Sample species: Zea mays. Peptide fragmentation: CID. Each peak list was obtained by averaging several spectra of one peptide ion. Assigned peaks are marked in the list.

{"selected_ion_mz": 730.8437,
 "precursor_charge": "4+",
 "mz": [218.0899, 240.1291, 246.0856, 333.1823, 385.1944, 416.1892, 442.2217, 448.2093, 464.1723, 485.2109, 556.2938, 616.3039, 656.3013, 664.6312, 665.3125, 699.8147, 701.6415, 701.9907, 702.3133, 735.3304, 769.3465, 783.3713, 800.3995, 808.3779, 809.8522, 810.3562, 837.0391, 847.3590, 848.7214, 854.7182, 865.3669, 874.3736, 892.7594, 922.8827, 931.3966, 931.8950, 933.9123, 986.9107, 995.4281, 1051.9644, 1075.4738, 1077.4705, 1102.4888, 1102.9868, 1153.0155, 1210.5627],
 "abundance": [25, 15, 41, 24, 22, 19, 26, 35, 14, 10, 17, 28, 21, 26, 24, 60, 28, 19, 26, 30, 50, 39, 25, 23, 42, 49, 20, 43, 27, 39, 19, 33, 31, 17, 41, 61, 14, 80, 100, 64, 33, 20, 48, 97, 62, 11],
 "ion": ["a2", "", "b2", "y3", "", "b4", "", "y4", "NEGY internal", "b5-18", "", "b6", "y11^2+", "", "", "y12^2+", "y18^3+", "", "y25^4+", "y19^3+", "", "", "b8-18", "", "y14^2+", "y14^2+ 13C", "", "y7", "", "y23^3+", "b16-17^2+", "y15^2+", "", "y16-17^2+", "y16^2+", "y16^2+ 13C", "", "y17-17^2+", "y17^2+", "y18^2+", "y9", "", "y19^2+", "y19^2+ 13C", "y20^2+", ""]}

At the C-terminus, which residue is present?
R (arginine).

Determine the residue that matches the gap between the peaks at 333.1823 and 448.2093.
It works out to 115.0270, which fits aspartate (D) (residue mass 115.0269).

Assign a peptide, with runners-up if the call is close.
NMLGSITTIQNEGYSHVEVDFHDTGR (confidence 99%)